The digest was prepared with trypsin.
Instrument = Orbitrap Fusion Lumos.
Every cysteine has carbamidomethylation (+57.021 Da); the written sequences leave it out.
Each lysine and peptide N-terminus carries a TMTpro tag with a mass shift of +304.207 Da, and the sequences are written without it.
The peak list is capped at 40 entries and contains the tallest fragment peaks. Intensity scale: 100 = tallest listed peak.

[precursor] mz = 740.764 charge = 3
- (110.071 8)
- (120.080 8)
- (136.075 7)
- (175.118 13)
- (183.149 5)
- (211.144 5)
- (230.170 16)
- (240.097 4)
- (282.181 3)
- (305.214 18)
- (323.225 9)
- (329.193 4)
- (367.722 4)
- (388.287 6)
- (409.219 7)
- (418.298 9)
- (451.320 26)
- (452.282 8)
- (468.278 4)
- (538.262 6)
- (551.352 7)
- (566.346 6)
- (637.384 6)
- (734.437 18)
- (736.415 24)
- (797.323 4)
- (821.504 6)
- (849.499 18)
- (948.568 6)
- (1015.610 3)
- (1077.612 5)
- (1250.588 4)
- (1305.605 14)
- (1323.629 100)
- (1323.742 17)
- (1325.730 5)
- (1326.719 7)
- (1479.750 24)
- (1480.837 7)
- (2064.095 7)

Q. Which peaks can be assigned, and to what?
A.
int(PLA) 282.181
intact tag 305.214
y_4 2+ 367.722
b_1 418.298
y_1 451.320
y_2 566.346
y_3 637.384
y_4 734.437
b_5 736.415
a_6 821.504
b_6 849.499
b_7 948.568
y_7 1015.610
b_8 1077.612

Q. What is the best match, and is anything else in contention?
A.
- ISSSGIVEQPLAPADK, probability 99%